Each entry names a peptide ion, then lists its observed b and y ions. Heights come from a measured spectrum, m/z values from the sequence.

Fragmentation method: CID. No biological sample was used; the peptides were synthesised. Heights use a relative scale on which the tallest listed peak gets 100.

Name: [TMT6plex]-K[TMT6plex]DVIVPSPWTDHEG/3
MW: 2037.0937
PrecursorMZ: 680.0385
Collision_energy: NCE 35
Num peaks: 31
294.218 1 b1++
342.141 10 y3
351.731 63 b2++
401.265 27 b3++
421.177 3 y7++
457.168 41 y4
457.807 19 b4++
507.342 57 b5++
513.220 4 y9++
555.868 4 b6++
558.215 7 y5
587.428 3 b1
599.384 31 b7++
619.296 1 y11++
647.910 3 b8++
702.455 4 b2
740.950 19 b9++
744.295 1 y6
791.474 7 b10++
801.523 4 b3
841.348 13 y7
848.987 100 b11++
914.608 9 b4
917.517 3 b12++
928.380 3 y8
1013.676 27 b5
1025.432 23 y9
1124.501 4 y10
1197.761 3 b7
1237.585 3 y11
1336.653 4 y12

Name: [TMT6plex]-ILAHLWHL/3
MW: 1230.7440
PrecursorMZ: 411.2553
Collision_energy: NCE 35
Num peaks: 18
132.102 7 y1
269.161 16 y2
284.666 1 y4++
332.721 88 b4++
343.254 6 b1
353.195 39 y5++
388.714 4 y6++
389.263 25 b5++
455.240 25 y3
456.338 21 b2
482.303 16 b6++
527.375 94 b3
550.832 100 b7++
568.324 51 y4
664.434 12 b4
705.383 6 y5
777.518 10 b5
963.598 10 b6

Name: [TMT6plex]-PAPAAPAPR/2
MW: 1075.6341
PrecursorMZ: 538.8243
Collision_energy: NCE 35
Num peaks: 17
175.119 5 y1
256.153 3 y5++
272.172 5 y2
327.223 2 b1
340.198 1 y7++
398.260 58 b2
440.262 16 y4
495.313 11 b3
511.299 12 y5
566.350 14 b4
582.336 5 y6
637.387 48 b5
679.389 100 y7
734.440 3 b6
750.426 15 y8
805.477 54 b7
902.530 6 b8

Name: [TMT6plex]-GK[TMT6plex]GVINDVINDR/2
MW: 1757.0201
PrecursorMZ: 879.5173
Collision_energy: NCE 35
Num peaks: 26
290.146 1 y2
404.189 2 y3
517.273 3 y4
571.850 18 b7++
616.341 97 y5
621.385 10 b8++
644.450 8 b2
677.927 9 b9++
701.471 5 b3
731.368 5 y6
734.948 8 b10++
736.425 4 y11++
792.461 31 b11++
800.539 23 b4
845.411 7 y7
913.624 9 b5
958.495 5 y8
1027.666 6 b6
1057.564 1 y9
1114.585 11 y10
1142.693 100 b7
1241.762 7 b8
1354.846 6 b9
1468.889 3 b10
1471.843 2 y11
1583.916 58 b11

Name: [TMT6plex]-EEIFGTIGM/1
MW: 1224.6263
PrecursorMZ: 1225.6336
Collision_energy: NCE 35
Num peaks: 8
359.213 5 b1
488.255 35 b2
601.339 41 b3
748.408 46 b4
805.429 33 b5
906.477 97 b6
1019.561 100 b7
1076.583 56 b8

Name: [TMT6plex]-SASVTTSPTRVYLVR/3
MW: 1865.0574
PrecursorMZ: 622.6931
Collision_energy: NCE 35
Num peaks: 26
175.119 2 y1
274.187 1 y2
317.202 2 b1
387.271 2 y3
388.239 4 b2
403.256 1 y6++
475.271 9 b3
502.306 2 y8++
545.822 3 y9++
550.335 7 y4
574.340 13 b4
596.346 11 y10++
609.338 19 b10++
646.870 4 y11++
649.403 9 y5
658.872 6 b11++
675.387 10 b5
696.404 5 y12++
739.920 6 y13++
740.404 31 b12++
775.438 10 y14++
776.435 11 b6
796.946 71 b13++
846.480 100 b14++
863.467 9 b7
1061.568 1 b9

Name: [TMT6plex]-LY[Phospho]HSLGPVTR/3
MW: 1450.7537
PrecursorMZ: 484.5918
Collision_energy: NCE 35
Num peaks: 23
175.119 5 y1
236.648 2 y4++
265.158 1 y5++
276.167 3 y2
343.254 3 b1
362.175 66 b3++
365.216 4 y7++
375.235 3 y3
405.691 75 b4++
433.746 4 y8++
462.233 38 b5++
472.288 48 y4
490.744 6 b6++
529.309 100 y5
539.270 3 b7++
586.284 3 b2
588.804 6 b8++
639.328 6 b9++
642.393 33 y6
723.343 12 b3
729.425 26 y7
810.375 1 b4
980.480 1 b6

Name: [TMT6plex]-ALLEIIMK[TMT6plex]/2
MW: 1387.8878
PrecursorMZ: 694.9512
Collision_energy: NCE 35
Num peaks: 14
301.207 40 b1
376.276 40 y1
414.291 62 b2
507.316 69 y2
527.375 51 b3
620.400 75 y3
656.418 100 b4
733.484 62 y4
769.502 65 b5
862.527 64 y5
882.586 53 b6
975.611 50 y6
1013.627 21 b7
1088.695 30 y7

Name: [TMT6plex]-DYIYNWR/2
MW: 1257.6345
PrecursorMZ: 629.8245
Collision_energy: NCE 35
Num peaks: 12
319.656 2 y4++
345.197 53 b1
361.198 11 y2
376.198 2 y5++
475.241 7 y3
508.260 47 b2
638.305 21 y4
751.389 28 y5
784.408 61 b4
898.451 100 b5
914.452 99 y6
1084.530 26 b6

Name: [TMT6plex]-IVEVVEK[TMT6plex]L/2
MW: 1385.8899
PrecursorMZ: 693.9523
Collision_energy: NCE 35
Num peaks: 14
343.254 32 b1
442.323 25 b2
473.295 2 y6++
489.360 38 y2
571.365 64 b3
618.402 26 y3
628.405 100 b7++
670.434 33 b4
717.471 30 y4
769.502 22 b5
816.539 34 y5
898.545 28 b6
945.582 40 y6
1044.650 71 y7